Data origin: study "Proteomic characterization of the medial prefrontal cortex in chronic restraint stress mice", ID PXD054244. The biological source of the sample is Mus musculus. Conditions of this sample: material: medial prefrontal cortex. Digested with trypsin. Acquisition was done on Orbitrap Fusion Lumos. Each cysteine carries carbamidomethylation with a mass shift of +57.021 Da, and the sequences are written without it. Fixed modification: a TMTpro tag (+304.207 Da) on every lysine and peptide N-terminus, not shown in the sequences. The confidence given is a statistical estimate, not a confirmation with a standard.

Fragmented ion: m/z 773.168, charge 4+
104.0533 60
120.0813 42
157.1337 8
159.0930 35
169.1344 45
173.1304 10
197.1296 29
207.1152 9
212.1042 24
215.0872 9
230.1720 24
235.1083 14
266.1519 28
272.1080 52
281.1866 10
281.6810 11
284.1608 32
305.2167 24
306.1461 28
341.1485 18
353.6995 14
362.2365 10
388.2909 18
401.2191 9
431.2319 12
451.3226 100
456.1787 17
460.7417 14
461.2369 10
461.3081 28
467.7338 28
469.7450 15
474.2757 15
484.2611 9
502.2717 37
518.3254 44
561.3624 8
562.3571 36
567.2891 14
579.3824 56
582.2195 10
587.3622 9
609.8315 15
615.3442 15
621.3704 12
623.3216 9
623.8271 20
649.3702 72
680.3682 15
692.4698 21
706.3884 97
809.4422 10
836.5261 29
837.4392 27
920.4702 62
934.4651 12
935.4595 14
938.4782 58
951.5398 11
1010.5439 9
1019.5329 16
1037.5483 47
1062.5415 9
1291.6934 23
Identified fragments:
451.3226: y1
579.3824: y2
692.4698: y3
836.5261: y5
951.5398: y6
1291.6934: y9
362.2365: b1
461.3081: b2
518.3254: b3
649.3702: b4
706.3884: b5
837.4392: b6
938.4782: b7
1037.5483: b8
562.3571: y2-17
281.6810: y2-17^2
920.4702: b7-18
1019.5329: b8-18
621.3704: a4
809.4422: a6
169.1344: internal VP-28
197.1296: internal VP
207.1152: internal SF-28
212.1042: internal PN
235.1083: internal SF
266.1519: internal PVS-18
284.1608: internal PVS
306.1461: internal SFA
341.1485: internal PNE
431.2319: internal PVSF
456.1787: internal PNED
502.2717: internal PVSFA
104.0533: M immonium
120.0813: F immonium
305.2167: tag ion
Proposed peptide: GVGMGMTVPVSFALFPNEDGSLQK
Probability correct: 99%
Close rivals: none in contention
Modified residues: only the fixed ones | Monoisotopic mass: 3088.6223 Da | Matched intensity: 73% | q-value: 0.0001 | From protein: Heme-binding protein 1 (Hebp1, Q9R257) | Species: Mus musculus | Neutral mass: 3088.643 Da | Order taken from the database: P9-F15, P16-E18, G20-S21